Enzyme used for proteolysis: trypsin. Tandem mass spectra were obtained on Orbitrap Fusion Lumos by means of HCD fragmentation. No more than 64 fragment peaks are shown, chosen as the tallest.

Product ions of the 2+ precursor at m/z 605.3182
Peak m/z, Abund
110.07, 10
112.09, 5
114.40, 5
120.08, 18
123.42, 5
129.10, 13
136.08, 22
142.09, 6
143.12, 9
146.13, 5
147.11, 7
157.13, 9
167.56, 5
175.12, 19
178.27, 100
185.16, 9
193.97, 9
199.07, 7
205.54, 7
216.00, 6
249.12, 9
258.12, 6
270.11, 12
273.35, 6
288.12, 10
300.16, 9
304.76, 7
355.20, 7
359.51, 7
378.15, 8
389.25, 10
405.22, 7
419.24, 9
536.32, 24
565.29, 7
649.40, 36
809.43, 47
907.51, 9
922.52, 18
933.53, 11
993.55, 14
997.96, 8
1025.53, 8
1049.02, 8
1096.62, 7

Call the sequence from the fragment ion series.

The neutral mass is 1208.622 Da for the 2+ precursor at m/z 605.3182.

In the y series, reading runs from the C-terminus and begins at water plus a proton (19.018):
y1 175.12: +156.10 = R
y3 389.25: +214.13 = perhaps L/I + T (order unknown)
y4 536.32: +147.07 = F
y5 649.40: +113.08 = L/I
y6 809.43: +160.03 = C(+57.02)
y7 922.52: +113.09 = L/I
y8 993.55: +71.03 = A
What remains between the final y ion and the whole peptide (MH+)? 216.08 = perhaps D + T, or E + S (order unknown)

Reading, N- to C-terminus: [216.08]ALC[Carbamidomethyl]LF[214.13]R (unresolved stretches are given as masses). Leu and Ile weigh the same, so both are written L.

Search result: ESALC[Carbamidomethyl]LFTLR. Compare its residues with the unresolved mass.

ES accounts for the 216.08 gap (calc. 216.075).
TL accounts for the 214.13 gap (calc. 214.132).
The peptide's calculated mass is 1208.622 Da.

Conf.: almost certain
Annotated peaks: 120.08 (imm. F) | 175.12 (y1) | 199.07 (b2-H2O) | 270.11 (b3-H2O) | 288.12 (b3) | 389.25 (y3) | 405.22 (y6²⁺) | 536.32 (y4) | 649.40 (y5) | 809.43 (y6) | 922.52 (y7) | 993.55 (y8)